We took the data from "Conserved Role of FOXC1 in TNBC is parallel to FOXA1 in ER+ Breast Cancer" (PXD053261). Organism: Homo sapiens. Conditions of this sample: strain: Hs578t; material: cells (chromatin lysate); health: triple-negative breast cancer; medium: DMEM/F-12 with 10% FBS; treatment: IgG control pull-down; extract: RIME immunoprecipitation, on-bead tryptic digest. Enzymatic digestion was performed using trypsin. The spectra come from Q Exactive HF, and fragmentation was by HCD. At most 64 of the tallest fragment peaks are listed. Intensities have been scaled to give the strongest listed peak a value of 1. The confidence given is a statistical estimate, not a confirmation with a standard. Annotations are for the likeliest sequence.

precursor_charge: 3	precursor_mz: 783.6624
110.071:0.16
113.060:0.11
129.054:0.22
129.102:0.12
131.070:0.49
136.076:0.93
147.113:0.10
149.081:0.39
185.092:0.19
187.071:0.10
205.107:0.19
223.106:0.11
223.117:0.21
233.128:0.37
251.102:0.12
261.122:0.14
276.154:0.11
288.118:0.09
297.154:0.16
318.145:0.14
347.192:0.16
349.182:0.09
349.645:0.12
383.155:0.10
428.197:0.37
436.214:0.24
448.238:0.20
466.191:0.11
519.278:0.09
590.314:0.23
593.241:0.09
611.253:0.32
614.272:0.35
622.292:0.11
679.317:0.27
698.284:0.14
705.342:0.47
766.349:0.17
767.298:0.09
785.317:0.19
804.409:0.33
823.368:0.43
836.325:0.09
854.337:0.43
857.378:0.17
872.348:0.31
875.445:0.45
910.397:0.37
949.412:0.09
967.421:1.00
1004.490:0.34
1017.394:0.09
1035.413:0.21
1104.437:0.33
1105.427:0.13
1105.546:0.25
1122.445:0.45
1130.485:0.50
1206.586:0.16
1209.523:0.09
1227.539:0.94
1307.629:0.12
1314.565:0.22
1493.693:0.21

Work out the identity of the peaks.
ion	m/z
imm H	110.071
imm Y	136.076
internal SP	185.092
internal SY-CO	223.106
internal PY-CO	233.128
internal SY	251.102
internal PY	261.122
internal PYG	318.145
y3+	349.182
b8++	349.645
y4+	436.214
b7-H2O+	593.241
b7+	611.253
y12++	614.272
y5+	622.292
y6+	679.317
b8+	698.284
y7+	766.349
b9-H2O+	767.298
b9+	785.317
y8+	823.368
b10-H2O+	854.337
b10+	872.348
y9+	910.397
y10-H2O+	949.412
y10+	967.421
b11-H2O+	1017.394
b11+	1035.413
b12-H2O+	1104.437
b12-NH3+	1105.427
b12+	1122.445
y11+	1130.485
y12-H2O+	1209.523
y12+	1227.539
y13+	1314.565

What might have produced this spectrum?
#1 HGSGSGQSSSYSPYGSGSGWSSSR 99%

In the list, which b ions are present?
b7, b8, b9, b10, b11 and b12.